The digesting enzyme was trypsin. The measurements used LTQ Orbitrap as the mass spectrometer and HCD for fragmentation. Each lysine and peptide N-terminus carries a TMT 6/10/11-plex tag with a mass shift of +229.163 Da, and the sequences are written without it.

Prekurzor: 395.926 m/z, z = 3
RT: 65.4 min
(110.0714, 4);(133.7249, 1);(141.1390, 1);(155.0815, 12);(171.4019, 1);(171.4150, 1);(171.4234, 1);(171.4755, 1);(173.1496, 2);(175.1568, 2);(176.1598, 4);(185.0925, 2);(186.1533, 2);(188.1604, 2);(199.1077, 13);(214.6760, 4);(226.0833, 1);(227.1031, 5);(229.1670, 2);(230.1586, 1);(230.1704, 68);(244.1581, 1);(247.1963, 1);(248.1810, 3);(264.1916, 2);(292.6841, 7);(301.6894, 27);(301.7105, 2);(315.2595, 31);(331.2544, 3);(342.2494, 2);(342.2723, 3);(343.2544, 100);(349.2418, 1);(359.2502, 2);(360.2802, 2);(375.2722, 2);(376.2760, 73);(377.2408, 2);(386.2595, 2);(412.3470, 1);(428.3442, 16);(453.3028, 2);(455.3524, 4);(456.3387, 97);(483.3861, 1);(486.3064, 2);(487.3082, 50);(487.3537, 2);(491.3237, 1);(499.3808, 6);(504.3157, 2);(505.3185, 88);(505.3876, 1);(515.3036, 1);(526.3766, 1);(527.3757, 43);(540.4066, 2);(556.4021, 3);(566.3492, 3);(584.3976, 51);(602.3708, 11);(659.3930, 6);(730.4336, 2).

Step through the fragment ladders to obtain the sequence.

The precursor's neutral mass is 1184.756 Da, given m/z 395.926 and charge 3+.

y series, C-terminal end first, starting from the mass of water plus a proton (19.018):
y1 376.2760: +357.2582 = K(+229.16)
y2 505.3185: +129.0425 = E
y3 602.3708: +97.0523 = P
y4 659.3930: +57.0222 = G
y5 730.4336: +71.0406 = A
The gap from the last y ion to the whole peptide (MH+) is 455.33, which corresponds to maybe L/I + L/I, after taking off the terminal +229.16

b ladder (N-terminus first), start = proton (1.007):
b1 343.2544: +342.2471 = L/I with the terminal +229.16
b2 456.3387: +113.0843 = L/I
b3 527.3757: +71.0370 = A
b4 584.3976: +57.0219 = G
How far from the last b ion to MH+ minus water? 583.36 = an unassigned stretch

The peptide LIAGPEK is the match, with a theoretical mass of 1184.753 Da. The steps do not tell L from I, so the letters chosen there are not shown by the ladders.

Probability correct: 99%
Peak labels: internal GP at 155.0815, internal PE-CO at 199.1077, internal PE at 227.1031, whole tag at 230.1704, y2-H2O²⁺ at 244.1581, y3-H2O²⁺ at 292.6841, y3²⁺ at 301.6894, a1 at 315.2595, b1 at 343.2544, y1-NH3 at 359.2502, y1 at 376.2760, a2 at 428.3442, b2 at 456.3387, y2-H2O at 487.3082, a3 at 499.3808, y2 at 505.3185, b3 at 527.3757, a4 at 556.4021, b4 at 584.3976, y3 at 602.3708, y4 at 659.3930, y5 at 730.4336